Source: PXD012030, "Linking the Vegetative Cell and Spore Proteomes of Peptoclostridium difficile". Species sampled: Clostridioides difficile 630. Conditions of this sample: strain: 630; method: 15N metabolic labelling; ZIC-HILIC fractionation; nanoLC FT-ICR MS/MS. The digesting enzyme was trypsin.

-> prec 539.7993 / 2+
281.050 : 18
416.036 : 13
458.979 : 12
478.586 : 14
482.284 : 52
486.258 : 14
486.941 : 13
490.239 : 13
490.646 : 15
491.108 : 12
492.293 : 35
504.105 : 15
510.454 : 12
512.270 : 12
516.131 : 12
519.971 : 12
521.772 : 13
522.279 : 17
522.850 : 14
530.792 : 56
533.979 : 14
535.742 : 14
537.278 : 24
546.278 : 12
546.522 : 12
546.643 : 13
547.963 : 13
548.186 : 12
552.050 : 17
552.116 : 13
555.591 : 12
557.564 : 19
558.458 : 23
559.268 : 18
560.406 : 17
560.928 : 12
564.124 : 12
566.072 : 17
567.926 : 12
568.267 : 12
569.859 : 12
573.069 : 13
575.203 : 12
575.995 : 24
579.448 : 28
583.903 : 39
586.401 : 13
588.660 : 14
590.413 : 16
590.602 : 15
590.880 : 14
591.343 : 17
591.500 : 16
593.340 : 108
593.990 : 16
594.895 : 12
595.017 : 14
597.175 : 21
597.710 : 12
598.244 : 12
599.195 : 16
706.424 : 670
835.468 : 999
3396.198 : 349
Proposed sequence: DKELTAFVR
Probability correct: 99%
Molecular formula: C48H79N13O15 | Precursor error: +2.0 ppm | Bonds covered: 5 of 8 | Order not fixed by the main ion series: A6-R9
Assigned peaks:
281.050 : 18 <?>
416.036 : 13 <?>
458.979 : 12 <?>
478.586 : 14 <?>
482.284 : 52 <y8++>
486.258 : 14 <b4+>
486.941 : 13 <?>
490.239 : 13 <?>
490.646 : 15 <?>
491.108 : 12 <?>
492.293 : 35 <y4+>
504.105 : 15 <?>
510.454 : 12 <?>
512.270 : 12 <?>
516.131 : 12 <?>
519.971 : 12 <?>
521.772 : 13 <?>
522.279 : 17 <?>
522.850 : 14 <?>
530.792 : 56 <parent-H2O++>
533.979 : 14 <?>
535.742 : 14 <?>
537.278 : 24 <?>
546.278 : 12 <?>
546.522 : 12 <?>
546.643 : 13 <?>
547.963 : 13 <?>
548.186 : 12 <?>
552.050 : 17 <?>
552.116 : 13 <?>
555.591 : 12 <?>
557.564 : 19 <?>
558.458 : 23 <?>
559.268 : 18 <?>
560.406 : 17 <?>
560.928 : 12 <?>
564.124 : 12 <?>
566.072 : 17 <?>
567.926 : 12 <?>
568.267 : 12 <?>
569.859 : 12 <?>
573.069 : 13 <?>
575.203 : 12 <?>
575.995 : 24 <?>
579.448 : 28 <?>
583.903 : 39 <?>
586.401 : 13 <?>
588.660 : 14 <?>
590.413 : 16 <?>
590.602 : 15 <?>
590.880 : 14 <?>
591.343 : 17 <?>
591.500 : 16 <?>
593.340 : 108 <y5+>
593.990 : 16 <?>
594.895 : 12 <?>
595.017 : 14 <?>
597.175 : 21 <?>
597.710 : 12 <?>
598.244 : 12 <?>
599.195 : 16 <?>
706.424 : 670 <y6+>
835.468 : 999 <y7+>
3396.198 : 349 <?>